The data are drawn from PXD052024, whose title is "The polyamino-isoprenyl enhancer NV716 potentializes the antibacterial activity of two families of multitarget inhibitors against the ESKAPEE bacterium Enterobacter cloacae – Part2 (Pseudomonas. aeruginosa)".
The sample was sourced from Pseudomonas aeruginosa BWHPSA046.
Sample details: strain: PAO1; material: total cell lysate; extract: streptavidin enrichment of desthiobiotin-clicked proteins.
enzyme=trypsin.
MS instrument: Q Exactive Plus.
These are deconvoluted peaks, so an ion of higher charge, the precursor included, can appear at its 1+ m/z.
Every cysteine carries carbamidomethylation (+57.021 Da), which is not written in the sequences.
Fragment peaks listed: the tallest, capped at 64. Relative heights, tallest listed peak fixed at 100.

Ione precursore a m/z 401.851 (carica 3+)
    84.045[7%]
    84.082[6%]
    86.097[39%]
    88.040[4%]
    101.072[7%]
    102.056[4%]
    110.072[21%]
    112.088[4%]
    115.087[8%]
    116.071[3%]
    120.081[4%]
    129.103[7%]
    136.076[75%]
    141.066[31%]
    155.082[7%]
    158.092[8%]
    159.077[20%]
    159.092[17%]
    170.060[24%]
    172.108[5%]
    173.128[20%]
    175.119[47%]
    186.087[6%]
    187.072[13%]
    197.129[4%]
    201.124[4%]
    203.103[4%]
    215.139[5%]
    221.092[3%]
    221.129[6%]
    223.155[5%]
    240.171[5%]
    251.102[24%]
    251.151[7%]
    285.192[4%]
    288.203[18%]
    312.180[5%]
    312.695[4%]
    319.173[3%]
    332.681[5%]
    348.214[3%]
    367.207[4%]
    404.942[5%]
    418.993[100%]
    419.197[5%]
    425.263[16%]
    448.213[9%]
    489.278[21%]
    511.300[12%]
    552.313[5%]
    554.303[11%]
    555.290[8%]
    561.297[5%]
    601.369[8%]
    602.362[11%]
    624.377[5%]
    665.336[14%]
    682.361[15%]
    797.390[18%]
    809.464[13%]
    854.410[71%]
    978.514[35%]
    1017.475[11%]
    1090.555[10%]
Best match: ADYGDQEHLR
How sure: 0.99
Intensity explained: 49% | Cleavages seen: 8 of 9 | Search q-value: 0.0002 | Source protein: N5-carboxyaminoimidazole ribonucleotide synthase (purK, P72158) | Location: 46-55 | Neutral mass: 1202.531 Da | Order taken from the database: A1-D2
Annotated peaks: y1 +R (175.119), y2 +L (288.203), y3 +H (425.263), y4 +E (554.303), y5 +Q (682.361), y6 +D (797.390), y7 +G (854.410), y8 +Y (1017.475), b2 +AD (187.072), y1-NH3 (158.092), y5-NH3 (665.336), y5-H2O++ (332.681), y7-NH3++ (419.197), a2 (159.077), int(YG) (221.092), int(HL-CO) (223.155), int(HL) (251.151), E-H2O immonium (84.045), L/I immonium (86.097), D immonium (88.040), Q immonium (101.072), E immonium (102.056), H immonium (110.072), R-NH3 immonium (112.088), Y immonium (136.076)